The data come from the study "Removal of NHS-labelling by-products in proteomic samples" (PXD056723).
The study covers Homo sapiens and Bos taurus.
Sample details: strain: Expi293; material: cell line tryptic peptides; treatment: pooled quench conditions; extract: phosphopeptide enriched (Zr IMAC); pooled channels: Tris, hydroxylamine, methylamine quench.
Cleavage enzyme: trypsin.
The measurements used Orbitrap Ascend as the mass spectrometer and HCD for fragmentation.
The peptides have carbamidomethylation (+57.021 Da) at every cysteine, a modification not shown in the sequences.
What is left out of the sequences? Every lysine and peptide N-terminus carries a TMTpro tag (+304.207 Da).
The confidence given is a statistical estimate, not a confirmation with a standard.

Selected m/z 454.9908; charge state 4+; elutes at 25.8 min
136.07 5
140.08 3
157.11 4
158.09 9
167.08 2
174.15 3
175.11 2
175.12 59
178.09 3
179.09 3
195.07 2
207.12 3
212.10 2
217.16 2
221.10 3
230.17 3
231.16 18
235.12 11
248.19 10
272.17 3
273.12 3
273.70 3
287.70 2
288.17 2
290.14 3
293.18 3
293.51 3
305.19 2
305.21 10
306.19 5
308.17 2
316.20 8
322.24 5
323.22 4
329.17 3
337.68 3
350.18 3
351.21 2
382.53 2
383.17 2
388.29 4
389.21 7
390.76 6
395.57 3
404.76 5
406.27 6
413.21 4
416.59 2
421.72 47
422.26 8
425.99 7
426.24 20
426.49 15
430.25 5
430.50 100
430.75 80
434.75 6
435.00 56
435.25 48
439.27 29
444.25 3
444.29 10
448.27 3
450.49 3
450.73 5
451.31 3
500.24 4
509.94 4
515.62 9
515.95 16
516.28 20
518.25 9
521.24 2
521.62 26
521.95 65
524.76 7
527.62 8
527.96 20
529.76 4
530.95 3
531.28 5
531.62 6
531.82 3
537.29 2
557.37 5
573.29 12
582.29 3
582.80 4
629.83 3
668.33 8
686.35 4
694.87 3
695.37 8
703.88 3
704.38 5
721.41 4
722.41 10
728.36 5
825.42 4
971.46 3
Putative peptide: RIPHS(ph)PAREVDR (99%)
Elemental formula: C68[13C]7H127N24[15N]2O24P
Monoisotopic mass: 1815.9430 Da
Explained intensity: 45%
Bond coverage: 9 of 11
Taxon: Homo sapiens
Observed mass: 1815.934 Da
Explained peaks:
ion	m/z
y1	175.12
y2	290.14
y3	389.21
y4	518.25
y5++	337.68
y7++	421.72
b1++	231.16
b2++	287.70
b4++	404.76
b10+++	509.94
y1-H2O	157.11
y1-NH3	158.09
y2-NH3	273.12
y4-H2O	500.24
y5-NH3++	329.17
y6-NH3	728.36
y7-NH3	825.42
y7-NH3++	413.21
y9-H3PO4++	524.76
y10-H3PO4++	573.29
y11-H3PO4++	629.83
b2-NH3	557.37
b5-H3PO4++	439.27
parent-H3PO4++++	430.50
parent-H2O++++	450.49
parent-NH3++++	450.73
int. PAREVD	668.33
whole tag	305.21
parent-H3PO4++++ isotope	430.75